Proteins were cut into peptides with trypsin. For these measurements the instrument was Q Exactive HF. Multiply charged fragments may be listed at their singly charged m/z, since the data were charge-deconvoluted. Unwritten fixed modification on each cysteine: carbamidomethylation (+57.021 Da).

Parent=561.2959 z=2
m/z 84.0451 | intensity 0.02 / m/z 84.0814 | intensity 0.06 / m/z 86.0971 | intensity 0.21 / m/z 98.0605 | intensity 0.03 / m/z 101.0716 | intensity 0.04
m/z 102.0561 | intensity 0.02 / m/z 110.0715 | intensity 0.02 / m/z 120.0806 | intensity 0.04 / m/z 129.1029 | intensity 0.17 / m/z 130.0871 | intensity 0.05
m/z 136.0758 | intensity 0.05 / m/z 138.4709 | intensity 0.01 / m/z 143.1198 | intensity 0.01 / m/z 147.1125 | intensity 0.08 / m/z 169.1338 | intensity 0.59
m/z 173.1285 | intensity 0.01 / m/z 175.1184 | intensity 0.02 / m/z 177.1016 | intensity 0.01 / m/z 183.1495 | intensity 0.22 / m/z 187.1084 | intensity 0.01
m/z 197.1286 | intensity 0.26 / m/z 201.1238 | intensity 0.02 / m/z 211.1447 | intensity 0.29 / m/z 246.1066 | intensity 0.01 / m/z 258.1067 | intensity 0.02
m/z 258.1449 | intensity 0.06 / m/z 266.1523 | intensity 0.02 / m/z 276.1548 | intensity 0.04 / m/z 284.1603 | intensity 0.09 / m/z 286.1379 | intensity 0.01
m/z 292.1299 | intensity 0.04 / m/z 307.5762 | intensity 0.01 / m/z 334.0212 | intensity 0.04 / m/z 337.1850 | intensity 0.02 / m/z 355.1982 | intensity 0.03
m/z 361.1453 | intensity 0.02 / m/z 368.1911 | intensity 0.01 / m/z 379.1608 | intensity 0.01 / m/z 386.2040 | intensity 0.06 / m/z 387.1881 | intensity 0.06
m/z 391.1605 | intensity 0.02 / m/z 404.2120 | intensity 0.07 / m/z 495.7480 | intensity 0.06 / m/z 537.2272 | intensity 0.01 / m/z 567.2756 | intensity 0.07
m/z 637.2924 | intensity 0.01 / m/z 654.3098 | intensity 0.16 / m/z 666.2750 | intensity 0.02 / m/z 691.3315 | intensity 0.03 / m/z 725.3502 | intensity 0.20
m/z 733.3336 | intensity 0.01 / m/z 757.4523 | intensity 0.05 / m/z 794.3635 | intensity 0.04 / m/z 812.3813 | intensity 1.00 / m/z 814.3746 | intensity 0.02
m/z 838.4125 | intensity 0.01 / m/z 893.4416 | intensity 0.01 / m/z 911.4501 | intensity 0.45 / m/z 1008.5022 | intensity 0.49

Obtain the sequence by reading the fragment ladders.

With a charge of 2+, the precursor at m/z 561.2959 amounts to 1120.577 Da as a neutral molecule.

The y ladder begins at 19.018 (water plus a proton) and is read from the C-terminus:
y1 147.1125: +128.0947 = K
y2 276.1548: +129.0423 = E
y3 404.2120: +128.0572 = Q
y4 567.2756: +163.0636 = Y
y5 654.3098: +87.0342 = S
y6 725.3502: +71.0404 = A
y7 812.3813: +87.0311 = S
y8 911.4501: +99.0688 = V
y9 1008.5022: +97.0521 = P
Last y ion to MH+: 113.08 = L/I

Matched to LPVSASYQEK, 1120.576 Da calc. The ladders do not distinguish L from I.

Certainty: almost certain, 99%
Marked peaks:
147.1125 y1
276.1548 y2
404.2120 y3
567.2756 y4
654.3098 y5
725.3502 y6
812.3813 y7
911.4501 y8
1008.5022 y9
211.1447 b2
129.1029 y1-H2O
130.0871 y1-NH3
258.1449 y2-H2O
386.2040 y3-H2O
387.1881 y3-NH3
637.2924 y5-NH3
794.3635 y7-H2O
893.4416 y8-H2O
495.7480 y9-H2O²⁺
183.1495 a2
169.1338 PV-CO internal
187.1084 VS internal
197.1286 PV internal
246.1066 SAS internal
258.1067 QE internal
266.1523 PVS-H2O internal
284.1603 PVS internal
292.1299 YQ internal
355.1982 PVSA internal
379.1608 SYQ internal
84.0451 imm E-H2O
84.0814 imm K-NH3
86.0971 imm L/I
101.0716 imm Q
102.0561 imm E
136.0758 imm Y